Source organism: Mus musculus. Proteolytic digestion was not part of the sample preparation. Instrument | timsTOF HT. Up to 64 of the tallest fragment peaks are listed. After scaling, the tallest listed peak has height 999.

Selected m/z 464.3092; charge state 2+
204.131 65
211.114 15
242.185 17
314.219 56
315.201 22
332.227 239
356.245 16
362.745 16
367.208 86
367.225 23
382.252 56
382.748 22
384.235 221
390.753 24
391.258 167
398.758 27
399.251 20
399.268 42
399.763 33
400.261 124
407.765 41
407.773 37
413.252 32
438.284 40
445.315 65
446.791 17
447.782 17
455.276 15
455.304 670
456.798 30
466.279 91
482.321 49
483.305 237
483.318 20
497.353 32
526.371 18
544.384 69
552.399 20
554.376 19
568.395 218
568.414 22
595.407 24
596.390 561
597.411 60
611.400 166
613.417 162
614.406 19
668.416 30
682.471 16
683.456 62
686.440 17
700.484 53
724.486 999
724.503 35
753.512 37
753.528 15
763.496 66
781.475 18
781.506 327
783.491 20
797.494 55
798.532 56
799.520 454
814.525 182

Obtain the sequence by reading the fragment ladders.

From precursor m/z 464.3092 and charge 2+, the neutral mass comes to 926.604 Da.

Stepping through the y ions from the C-terminus, beginning from water plus a proton (19.018):
y2 204.131: +185.113 = a gap that fits G + K (order open)
y3 332.227: +128.096 = K
y4 445.315: +113.088 = L/I
y5 544.384: +99.069 = V
y6 700.484: +156.100 = R
y7 814.525: +114.041 = N
MH+ minus the last y ion: 113.09 = L/I

b series, read from the N-terminus, beginning at a proton (1.007):
b ion 384.235: +383.228 = residues left unassigned
b ion 483.305: +99.070 = V
b ion 596.390: +113.085 = L/I
b ion 724.486: +128.096 = K
b ion 781.506: +57.020 = G
Delta mass, final b ion to full peptide (MH+ minus water): 128.09 = K

INRVIKGK, calculated mass 926.603 Da, is the peptide that was matched. The mass differences alone cannot distinguish L from I.

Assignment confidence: firm, 99%
Fragment ions: 724.486 (b6+); 455.304 (prec-H2O++); 596.390 (b5+); 781.506 (b7+); 332.227 (y3+); 483.305 (b4+); 384.235 (b3+); 568.395 (a5+); 814.525 (y7+); 391.258 (b7++); 466.279 (b4-NH3+); 367.208 (b3-NH3+); 544.384 (y5+); 763.496 (b7-H2O+); 445.315 (y4+); 204.131 (y2+); 683.456 (y6-NH3+); 382.252 (b7-H2O++); 314.219 (y3-H2O+); 797.494 (y7-NH3+); 700.484 (y6+); 407.765 (y7++); 753.512 (a7+); 315.201 (y3-NH3+); 382.748 (b7-NH3++); 399.251 (y7-NH3++); 242.185 (int(IK)); 362.745 (b6++); 356.245 (a3+)